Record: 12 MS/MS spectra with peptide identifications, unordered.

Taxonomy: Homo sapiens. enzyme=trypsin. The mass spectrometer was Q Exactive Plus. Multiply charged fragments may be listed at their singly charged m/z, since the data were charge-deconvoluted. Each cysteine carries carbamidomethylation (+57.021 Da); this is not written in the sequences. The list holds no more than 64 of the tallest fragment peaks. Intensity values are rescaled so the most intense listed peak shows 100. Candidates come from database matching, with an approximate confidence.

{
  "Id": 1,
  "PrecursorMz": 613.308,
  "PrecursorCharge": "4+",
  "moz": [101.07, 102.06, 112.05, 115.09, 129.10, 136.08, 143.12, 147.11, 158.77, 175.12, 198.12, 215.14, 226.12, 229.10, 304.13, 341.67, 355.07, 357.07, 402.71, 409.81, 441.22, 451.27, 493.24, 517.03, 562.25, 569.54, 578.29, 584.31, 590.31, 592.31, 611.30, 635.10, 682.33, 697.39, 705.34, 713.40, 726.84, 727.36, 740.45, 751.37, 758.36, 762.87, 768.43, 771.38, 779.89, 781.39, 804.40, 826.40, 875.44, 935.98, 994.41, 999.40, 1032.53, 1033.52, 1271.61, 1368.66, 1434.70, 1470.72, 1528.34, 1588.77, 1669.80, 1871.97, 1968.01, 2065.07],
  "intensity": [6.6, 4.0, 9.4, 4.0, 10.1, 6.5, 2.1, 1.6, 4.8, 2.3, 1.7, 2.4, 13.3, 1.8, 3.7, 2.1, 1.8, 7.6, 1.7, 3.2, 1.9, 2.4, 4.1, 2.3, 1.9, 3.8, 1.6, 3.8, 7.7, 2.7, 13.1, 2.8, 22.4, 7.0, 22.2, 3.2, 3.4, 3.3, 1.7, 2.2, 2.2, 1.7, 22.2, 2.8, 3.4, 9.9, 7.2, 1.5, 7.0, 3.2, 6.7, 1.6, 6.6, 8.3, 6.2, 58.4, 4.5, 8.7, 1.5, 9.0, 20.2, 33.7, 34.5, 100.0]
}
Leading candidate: VREDKQPEQATTSAQVACLYR
Confidence: 90%
Lower-ranked matches: none
PTMs: only the fixed ones | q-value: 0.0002 | Protein: DNA ligase 1 (LIG1, P18858)
Peaks accounted for: 175.12 -> y1 | 451.27 -> y3 | 611.30 -> y4 | 682.33 -> y5 | 341.67 -> y5^2 | 781.39 -> y6 | 1033.52 -> y18^2 | 1470.72 -> b13 | 771.38 -> b14^2 | 1669.80 -> b15 | 727.36 -> b13-NH3^2 | 762.87 -> b14-NH3^2 | 826.40 -> b15-H2O^2 | 101.07 -> Q immonium | 102.06 -> E immonium | 136.08 -> Y immonium

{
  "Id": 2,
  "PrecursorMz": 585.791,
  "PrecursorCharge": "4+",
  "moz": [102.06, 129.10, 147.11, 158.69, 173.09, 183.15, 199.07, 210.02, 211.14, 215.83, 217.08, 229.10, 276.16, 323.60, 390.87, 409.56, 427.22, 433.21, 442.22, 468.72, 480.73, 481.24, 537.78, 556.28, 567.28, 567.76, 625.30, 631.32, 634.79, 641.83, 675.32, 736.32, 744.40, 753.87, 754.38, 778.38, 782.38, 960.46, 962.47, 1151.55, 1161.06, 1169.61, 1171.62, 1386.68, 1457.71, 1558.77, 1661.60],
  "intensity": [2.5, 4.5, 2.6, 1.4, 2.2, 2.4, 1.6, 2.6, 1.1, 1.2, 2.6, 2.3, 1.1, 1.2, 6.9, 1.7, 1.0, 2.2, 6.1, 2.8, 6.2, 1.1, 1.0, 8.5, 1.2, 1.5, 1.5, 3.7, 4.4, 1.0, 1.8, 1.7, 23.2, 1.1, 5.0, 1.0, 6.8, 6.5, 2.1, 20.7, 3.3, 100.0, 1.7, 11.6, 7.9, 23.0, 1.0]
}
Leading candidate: DGLRNPETASEPLSEPESQRK
Confidence: 90%
Lower-ranked matches: none
PTMs: none | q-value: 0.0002 | Protein: Mitoguardin 2 (MIGA2, Q7L4E1)
Peaks accounted for: 147.11 -> y1 | 744.40 -> y6 | 960.46 -> y8 | 390.87 -> y10^3 | 1386.68 -> y12 | 1457.71 -> y13 | 1558.77 -> y14 | 556.28 -> b5 | 782.38 -> b7 | 442.22 -> b8^2 | 129.10 -> y1-H2O | 433.21 -> b8-H2O^2 | 468.72 -> b9-H2O^2 | 625.30 -> b12-H2O^2 | 754.38 -> a7 | 427.22 -> SEPL internal | 102.06 -> E immonium

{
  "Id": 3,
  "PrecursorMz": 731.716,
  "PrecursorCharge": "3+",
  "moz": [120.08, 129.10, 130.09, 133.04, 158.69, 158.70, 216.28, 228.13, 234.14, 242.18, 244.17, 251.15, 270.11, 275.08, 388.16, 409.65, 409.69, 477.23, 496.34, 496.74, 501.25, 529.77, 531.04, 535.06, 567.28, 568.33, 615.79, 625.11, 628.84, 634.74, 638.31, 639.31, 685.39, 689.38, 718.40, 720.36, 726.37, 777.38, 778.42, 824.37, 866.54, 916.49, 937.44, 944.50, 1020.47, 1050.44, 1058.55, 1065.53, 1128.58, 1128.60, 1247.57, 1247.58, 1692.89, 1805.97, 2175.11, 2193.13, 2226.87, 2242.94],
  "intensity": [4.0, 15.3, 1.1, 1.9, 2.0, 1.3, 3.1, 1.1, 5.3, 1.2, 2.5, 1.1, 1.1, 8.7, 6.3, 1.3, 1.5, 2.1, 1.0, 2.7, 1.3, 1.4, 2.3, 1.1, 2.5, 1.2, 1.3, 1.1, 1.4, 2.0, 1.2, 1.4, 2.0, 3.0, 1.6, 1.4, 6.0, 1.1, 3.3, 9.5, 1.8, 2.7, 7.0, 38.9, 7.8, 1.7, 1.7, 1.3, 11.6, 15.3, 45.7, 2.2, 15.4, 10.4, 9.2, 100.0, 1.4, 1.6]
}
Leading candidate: CNILHADIKPDNILVNESK
Confidence: 99%
Lower-ranked matches: none
PTMs: only the fixed ones | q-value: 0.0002 | Protein: Serine/threonine-protein kinase PRP4 homolog (PRP4K, Q13523)
Peaks accounted for: 234.14 -> y2 | 477.23 -> y4 | 689.38 -> y6 | 916.49 -> y8 | 1128.60 -> y10 | 628.84 -> y11^2 | 685.39 -> y12^2 | 778.42 -> y14^2 | 1692.89 -> y15 | 1805.97 -> y16 | 275.08 -> b2 | 388.16 -> b3 | 501.25 -> b4 | 638.31 -> b5 | 824.37 -> b7 | 937.44 -> b8 | 639.31 -> b11^2 | 129.10 -> y1-H2O | 130.09 -> y1-NH3 | 133.04 -> a1 | 2193.13 -> p

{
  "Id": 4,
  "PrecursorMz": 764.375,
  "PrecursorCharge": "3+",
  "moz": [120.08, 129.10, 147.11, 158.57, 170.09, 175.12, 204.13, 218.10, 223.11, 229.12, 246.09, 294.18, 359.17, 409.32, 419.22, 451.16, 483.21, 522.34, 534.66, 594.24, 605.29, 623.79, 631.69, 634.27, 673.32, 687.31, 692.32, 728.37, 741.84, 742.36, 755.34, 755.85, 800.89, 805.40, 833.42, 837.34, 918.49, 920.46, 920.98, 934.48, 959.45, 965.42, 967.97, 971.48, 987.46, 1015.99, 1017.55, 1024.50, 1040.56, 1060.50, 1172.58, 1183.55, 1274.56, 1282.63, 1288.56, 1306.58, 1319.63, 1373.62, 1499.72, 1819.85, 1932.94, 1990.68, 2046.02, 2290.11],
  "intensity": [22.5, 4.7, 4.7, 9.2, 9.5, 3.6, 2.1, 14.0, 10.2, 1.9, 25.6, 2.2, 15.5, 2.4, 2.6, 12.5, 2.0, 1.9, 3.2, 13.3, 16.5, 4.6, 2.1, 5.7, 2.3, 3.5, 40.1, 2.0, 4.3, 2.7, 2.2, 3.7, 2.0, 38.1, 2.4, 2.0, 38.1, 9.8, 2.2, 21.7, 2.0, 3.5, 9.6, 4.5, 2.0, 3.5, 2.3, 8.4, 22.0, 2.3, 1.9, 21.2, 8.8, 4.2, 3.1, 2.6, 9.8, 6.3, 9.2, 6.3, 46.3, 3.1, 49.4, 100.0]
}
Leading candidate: NMIIDRENQCVIISGESGAGK
Confidence: 99%
Lower-ranked matches: none
PTMs: only the fixed ones | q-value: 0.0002 | Protein: Unconventional myosin-Ie (MYO1E, Q12965)
Peaks accounted for: 147.11 -> y1 | 204.13 -> y2 | 419.22 -> y5 | 605.29 -> y7 | 692.32 -> y8 | 805.40 -> y9 | 918.49 -> y10 | 1017.55 -> y11 | 1819.85 -> y17 | 1932.94 -> y18 | 2046.02 -> y19 | 246.09 -> b2 | 359.17 -> b3 | 1274.56 -> b10 | 1373.62 -> b11 | 687.31 -> b11^2 | 129.10 -> y1-H2O | 218.10 -> a2 | 229.12 -> ID internal

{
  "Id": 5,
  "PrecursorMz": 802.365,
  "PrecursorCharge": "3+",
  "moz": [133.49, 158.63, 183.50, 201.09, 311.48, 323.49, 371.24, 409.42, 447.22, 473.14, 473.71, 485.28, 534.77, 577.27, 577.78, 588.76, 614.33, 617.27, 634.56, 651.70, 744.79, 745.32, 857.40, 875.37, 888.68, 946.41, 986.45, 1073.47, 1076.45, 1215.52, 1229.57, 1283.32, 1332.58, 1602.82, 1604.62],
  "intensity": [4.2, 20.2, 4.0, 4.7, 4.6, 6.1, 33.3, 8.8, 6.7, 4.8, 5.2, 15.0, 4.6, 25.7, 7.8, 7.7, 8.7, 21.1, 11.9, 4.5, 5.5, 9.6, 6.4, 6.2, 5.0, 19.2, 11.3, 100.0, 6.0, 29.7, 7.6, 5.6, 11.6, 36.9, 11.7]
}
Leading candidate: SREQSSEAAETGVSENEENPVR
Confidence: 90%
Lower-ranked matches: none
PTMs: none | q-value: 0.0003 | Protein: Sister chromatid cohesion protein PDS5 homolog A (PDS5A, Q29RF7)
Peaks accounted for: 371.24 -> y3 | 485.28 -> y4 | 614.33 -> y5 | 857.40 -> y7 | 986.45 -> y8 | 1073.47 -> y9 | 1229.57 -> y11 | 875.37 -> b8 | 946.41 -> b9 | 473.71 -> b9^2 | 588.76 -> b11^2 | 617.27 -> b12^2 | 1332.58 -> b13 | 577.78 -> y10-H2O^2 | 1215.52 -> b12-H2O | 201.09 -> EA internal

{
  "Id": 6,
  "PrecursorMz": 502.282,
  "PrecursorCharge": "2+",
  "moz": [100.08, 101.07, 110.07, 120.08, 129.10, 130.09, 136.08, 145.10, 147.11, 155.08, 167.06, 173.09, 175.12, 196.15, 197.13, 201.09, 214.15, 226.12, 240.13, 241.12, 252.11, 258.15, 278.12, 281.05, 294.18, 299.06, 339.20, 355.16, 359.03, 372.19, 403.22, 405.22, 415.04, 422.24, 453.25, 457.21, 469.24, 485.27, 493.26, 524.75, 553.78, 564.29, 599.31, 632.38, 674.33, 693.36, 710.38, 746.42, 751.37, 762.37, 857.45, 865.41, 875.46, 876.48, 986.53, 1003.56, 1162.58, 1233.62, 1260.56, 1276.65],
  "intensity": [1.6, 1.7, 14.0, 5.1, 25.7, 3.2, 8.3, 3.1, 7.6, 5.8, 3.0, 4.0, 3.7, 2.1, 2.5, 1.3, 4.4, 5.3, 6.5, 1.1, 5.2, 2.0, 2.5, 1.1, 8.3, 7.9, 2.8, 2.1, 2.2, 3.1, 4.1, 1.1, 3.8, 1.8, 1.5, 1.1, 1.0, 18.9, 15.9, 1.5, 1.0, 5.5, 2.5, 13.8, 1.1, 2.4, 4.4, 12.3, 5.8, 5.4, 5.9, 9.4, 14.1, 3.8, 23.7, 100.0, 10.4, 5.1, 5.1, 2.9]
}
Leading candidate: KENPLQFK
Confidence: 99%
Lower-ranked matches: none
PTMs: none | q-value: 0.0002
Peaks accounted for: 147.11 -> y1 | 294.18 -> y2 | 422.24 -> y3 | 632.38 -> y5 | 746.42 -> y6 | 875.46 -> y7 | 258.15 -> b2 | 372.19 -> b3 | 469.24 -> b4 | 710.38 -> b6 | 857.45 -> b7 | 129.10 -> y1-H2O | 130.09 -> y1-NH3 | 405.22 -> y3-NH3 | 240.13 -> b2-H2O | 241.12 -> b2-NH3 | 355.16 -> b3-NH3 | 226.12 -> b4-H2O^2 | 693.36 -> b6-NH3 | 1003.56 -> p | 339.20 -> PLQ internal | 453.25 -> NPLQ internal | 101.07 -> Q immonium | 120.08 -> F immonium

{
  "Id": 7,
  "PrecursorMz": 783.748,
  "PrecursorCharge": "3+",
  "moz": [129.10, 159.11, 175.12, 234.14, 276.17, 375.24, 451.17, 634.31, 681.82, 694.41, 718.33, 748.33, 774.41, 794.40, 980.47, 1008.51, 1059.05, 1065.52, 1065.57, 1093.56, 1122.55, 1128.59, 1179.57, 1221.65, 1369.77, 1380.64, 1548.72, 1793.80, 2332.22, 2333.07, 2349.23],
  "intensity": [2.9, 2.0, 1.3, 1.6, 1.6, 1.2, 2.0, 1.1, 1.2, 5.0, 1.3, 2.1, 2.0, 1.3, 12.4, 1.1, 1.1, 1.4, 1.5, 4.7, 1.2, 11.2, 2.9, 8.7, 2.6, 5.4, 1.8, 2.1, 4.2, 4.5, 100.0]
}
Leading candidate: RCNILHADIKPDNILVNESK
Confidence: 90%
Lower-ranked matches: none
PTMs: only the fixed ones | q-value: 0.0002 | Protein: Serine/threonine-protein kinase PRP4 homolog (PRP4K, Q13523)
Peaks accounted for: 234.14 -> y2 | 1128.59 -> y10 | 1369.77 -> y12 | 980.47 -> b8 | 1093.56 -> b9 | 1221.65 -> b10 | 129.10 -> y1-H2O | 1065.57 -> a9 | 2349.23 -> p

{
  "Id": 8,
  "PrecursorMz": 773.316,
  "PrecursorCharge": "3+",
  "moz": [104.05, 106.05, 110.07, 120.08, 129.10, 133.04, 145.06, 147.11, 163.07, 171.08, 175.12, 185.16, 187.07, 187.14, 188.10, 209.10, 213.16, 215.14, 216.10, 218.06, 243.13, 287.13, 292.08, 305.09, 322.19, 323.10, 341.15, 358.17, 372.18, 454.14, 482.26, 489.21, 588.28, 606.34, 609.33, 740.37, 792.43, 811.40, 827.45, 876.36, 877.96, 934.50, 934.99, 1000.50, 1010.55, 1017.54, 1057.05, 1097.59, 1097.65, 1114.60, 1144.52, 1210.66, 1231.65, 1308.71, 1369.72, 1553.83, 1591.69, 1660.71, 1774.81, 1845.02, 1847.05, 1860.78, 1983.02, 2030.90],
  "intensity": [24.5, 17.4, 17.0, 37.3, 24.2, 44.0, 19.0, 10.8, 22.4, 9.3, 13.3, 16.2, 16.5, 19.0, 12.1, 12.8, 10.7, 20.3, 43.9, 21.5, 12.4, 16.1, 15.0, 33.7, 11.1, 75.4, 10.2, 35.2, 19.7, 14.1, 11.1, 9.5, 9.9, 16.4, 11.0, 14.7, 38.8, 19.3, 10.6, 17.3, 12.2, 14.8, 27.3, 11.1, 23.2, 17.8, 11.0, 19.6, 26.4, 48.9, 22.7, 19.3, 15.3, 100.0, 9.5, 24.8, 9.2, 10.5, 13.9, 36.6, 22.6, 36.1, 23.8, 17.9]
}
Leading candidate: NTAAMVCSLENRDECLMCGS
Confidence: 99%
Lower-ranked matches: none
PTMs: only the fixed ones | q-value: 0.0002 | Protein: Ribonucleoside-diphosphate reductase large subunit (RRM1, P23921)
Peaks accounted for: 106.05 -> y1 | 163.07 -> y2 | 323.10 -> y3 | 454.14 -> y4 | 216.10 -> b2 | 287.13 -> b3 | 358.17 -> b4 | 489.21 -> b5 | 588.28 -> b6 | 1591.69 -> b14 | 876.36 -> b15^2 | 145.06 -> y2-H2O | 305.09 -> y3-H2O | 341.15 -> b4-NH3 | 188.10 -> a2 | 104.05 -> M immonium | 133.04 -> C(cam) immonium

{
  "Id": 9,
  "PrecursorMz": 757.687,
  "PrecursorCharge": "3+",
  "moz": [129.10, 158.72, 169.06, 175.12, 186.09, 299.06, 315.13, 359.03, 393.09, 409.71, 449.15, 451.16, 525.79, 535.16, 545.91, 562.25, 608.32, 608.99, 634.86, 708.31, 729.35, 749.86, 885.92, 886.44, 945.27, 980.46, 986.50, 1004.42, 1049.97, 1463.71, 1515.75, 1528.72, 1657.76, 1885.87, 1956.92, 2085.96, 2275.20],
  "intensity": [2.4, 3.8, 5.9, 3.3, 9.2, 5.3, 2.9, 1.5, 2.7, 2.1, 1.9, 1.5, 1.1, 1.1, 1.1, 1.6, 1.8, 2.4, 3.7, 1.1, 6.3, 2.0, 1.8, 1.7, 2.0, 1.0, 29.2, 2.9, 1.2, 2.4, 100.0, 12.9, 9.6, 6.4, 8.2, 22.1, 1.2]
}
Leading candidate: GQEADLEAGGEEVPEANGSAGKR
Confidence: 90%
Lower-ranked matches: none
PTMs: none | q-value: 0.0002 | Protein: Cell growth-regulating nucleolar protein (LYAR, Q9NX58)
Peaks accounted for: 175.12 -> y1 | 986.50 -> y10 | 729.35 -> y15^2 | 1528.72 -> y16 | 1657.76 -> y17 | 885.92 -> y18^2 | 1885.87 -> y19 | 1956.92 -> y20 | 2085.96 -> y21 | 186.09 -> b2 | 315.13 -> b3 | 169.06 -> b2-NH3

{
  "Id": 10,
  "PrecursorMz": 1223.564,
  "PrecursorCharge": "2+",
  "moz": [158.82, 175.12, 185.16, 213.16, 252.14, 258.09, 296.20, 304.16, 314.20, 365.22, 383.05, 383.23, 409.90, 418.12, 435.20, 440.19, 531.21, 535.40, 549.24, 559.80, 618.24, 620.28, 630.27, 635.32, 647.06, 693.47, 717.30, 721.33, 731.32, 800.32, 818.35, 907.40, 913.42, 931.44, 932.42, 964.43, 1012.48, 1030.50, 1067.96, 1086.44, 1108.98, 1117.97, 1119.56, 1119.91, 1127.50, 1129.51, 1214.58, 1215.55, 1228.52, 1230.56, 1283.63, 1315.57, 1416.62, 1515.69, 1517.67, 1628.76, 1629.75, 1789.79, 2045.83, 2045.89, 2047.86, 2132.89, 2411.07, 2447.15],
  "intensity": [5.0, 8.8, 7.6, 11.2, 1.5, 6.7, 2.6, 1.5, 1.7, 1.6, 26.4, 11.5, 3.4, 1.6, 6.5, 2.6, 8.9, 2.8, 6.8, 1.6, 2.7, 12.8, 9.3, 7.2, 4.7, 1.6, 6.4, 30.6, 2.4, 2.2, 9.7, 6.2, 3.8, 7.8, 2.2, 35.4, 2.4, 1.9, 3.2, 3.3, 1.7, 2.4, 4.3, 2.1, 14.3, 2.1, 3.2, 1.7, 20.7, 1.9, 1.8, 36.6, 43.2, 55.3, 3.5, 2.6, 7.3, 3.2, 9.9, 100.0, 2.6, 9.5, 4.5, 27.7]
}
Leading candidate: LVTSPCCIVTSTYGWTANMER
Confidence: 99%
Lower-ranked matches: none
PTMs: only the fixed ones | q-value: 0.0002 | Protein: Heat shock protein HSP 90-alpha (HSP90AA1, P07900)
Peaks accounted for: 175.12 -> y1 | 304.16 -> y2 | 435.20 -> y3 | 549.24 -> y4 | 620.28 -> y5 | 721.33 -> y6 | 907.40 -> y7 | 964.43 -> y8 | 1127.50 -> y9 | 1228.52 -> y10 | 1315.57 -> y11 | 1416.62 -> y12 | 1515.69 -> y13 | 1628.76 -> y14 | 2045.89 -> y17 | 2132.89 -> y18 | 213.16 -> b2 | 314.20 -> b3 | 818.35 -> b7 | 931.44 -> b8 | 1030.50 -> b9 | 1108.98 -> y19-NH3^2 | 296.20 -> b3-H2O | 383.23 -> b4-H2O | 913.42 -> b8-H2O | 185.16 -> a2 | 258.09 -> PC internal | 418.12 -> PCC internal | 531.21 -> PCCI internal | 630.27 -> PCCIV internal | 731.32 -> PCCIVT internal

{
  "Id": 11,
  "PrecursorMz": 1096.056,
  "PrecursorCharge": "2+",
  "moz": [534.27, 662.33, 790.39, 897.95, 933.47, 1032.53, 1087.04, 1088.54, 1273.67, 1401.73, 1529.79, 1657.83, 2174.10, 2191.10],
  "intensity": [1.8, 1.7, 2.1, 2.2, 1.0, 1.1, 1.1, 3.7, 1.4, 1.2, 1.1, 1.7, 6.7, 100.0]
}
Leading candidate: (pyro)-QTIAHQQQQLTNLQMAAQR
Confidence: 90%
Lower-ranked matches: none
PTMs: cyclisation to pyroglutamate on the N-terminus | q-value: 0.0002 | Protein: Isoform 2 of Poly(U)-binding-splicing factor PUF60 (PUF60, Q9UHX1-2)
Peaks accounted for: 1032.53 -> y9 | 1273.67 -> y11 | 1401.73 -> y12 | 1529.79 -> y13 | 1657.83 -> y14 | 897.95 -> y15^2 | 933.47 -> y16^2 | 534.27 -> b5 | 662.33 -> b6 | 790.39 -> b7 | 1087.04 -> p-H2O^2 | 2191.10 -> p

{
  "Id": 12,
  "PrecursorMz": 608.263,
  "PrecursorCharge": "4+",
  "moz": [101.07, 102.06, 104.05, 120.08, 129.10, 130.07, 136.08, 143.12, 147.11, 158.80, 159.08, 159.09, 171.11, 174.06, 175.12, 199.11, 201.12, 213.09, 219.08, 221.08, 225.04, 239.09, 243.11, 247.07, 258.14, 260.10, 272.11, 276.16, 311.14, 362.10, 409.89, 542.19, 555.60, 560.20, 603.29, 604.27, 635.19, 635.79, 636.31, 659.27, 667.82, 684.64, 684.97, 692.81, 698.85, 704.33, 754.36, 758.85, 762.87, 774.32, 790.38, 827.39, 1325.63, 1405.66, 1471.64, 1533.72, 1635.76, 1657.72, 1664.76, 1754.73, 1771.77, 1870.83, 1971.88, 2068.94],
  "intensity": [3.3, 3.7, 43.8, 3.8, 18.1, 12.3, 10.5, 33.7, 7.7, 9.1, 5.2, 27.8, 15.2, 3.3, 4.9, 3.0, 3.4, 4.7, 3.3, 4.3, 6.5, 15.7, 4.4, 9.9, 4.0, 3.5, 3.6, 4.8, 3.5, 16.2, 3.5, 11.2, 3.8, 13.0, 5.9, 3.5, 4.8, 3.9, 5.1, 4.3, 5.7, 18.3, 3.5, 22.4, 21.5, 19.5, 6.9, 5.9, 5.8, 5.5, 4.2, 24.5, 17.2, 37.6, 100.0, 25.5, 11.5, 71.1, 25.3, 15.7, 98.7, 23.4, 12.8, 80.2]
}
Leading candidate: MDDPTVNWSNERYEECKEK
Confidence: 99%
Lower-ranked matches: none
PTMs: only the fixed ones | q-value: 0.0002 | Protein: Eukaryotic peptide chain release factor GTP-binding subunit ERF3A (GSPT1, P15170)
Peaks accounted for: 147.11 -> y1 | 276.16 -> y2 | 635.79 -> y9^2 | 692.81 -> y10^2 | 1471.64 -> y11 | 1657.72 -> y12 | 1771.77 -> y13 | 1870.83 -> y14 | 1971.88 -> y15 | 2068.94 -> y16 | 247.07 -> b2 | 362.10 -> b3 | 560.20 -> b5 | 659.27 -> b6 | 129.10 -> y1-H2O | 258.14 -> y2-H2O | 1754.73 -> y13-NH3 | 542.19 -> b5-H2O | 219.08 -> a2 | 171.11 -> PT-CO internal | 199.11 -> PT internal | 201.12 -> TV internal | 213.09 -> DP internal | 102.06 -> E immonium | 104.05 -> M immonium | 136.08 -> Y immonium | 159.09 -> W immonium